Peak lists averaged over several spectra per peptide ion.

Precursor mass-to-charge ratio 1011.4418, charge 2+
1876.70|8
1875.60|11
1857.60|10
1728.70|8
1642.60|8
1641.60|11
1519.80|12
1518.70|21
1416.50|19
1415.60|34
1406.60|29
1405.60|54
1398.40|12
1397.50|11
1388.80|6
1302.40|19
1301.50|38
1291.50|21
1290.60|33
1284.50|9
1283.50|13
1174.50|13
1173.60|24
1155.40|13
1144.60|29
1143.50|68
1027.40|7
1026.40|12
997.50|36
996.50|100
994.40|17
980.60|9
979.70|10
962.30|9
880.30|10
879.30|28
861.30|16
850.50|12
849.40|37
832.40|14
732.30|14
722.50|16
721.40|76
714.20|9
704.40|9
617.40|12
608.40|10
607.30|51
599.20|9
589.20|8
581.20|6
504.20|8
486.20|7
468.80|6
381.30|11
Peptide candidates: {"DGDSEIDFFFQNPESFK": 0.99}
PTMs: none
Chemical formula: C92H124N20O32
Calculated monoisotopic mass: 2020.8691 Da
Intensity explained: 89%
Cleavages seen: 10 of 16
Species: Schizosaccharomyces pombe
Stretches of unproven order: D1-E5, P13-E14, F16-K17
Assignments:
381.30  y3
607.30  y5
721.40  y6
849.40  y7
996.50  y8
1143.50  y9
1290.60  y10
1405.60  y11
1518.70  y12
504.20  b5
617.40  b6
732.30  b7
879.30  b8
1026.40  b9
1173.60  b10
1301.50  b11
1415.60  b12
1641.60  b14
1728.70  b15
832.40  y7-NH3
1388.80  y11-NH3
486.20  b5-H2O
599.20  b6-H2O
714.20  b7-H2O
861.30  b8-H2O
1155.40  b10-H2O
1283.50  b11-H2O
1397.50  b12-H2O
704.40  y6-NH3 or a7
608.40  y5 iso1
722.50  y6 iso1
850.50  y7 iso1
880.30  b8 iso1
997.50  y8 iso1
1027.40  b9 iso1
1144.60  y9 iso1
1174.50  b10 iso1
1291.50  y10 iso1
1302.40  b11 iso1
1406.60  y11 iso1
1416.50  b12 iso1
1519.80  y12 iso1
1642.60  b14 iso1

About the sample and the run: Biological source: Schizosaccharomyces pombe. Peptide fragmentation: CID. Expect fragment mass errors of up to 0.5 m/z.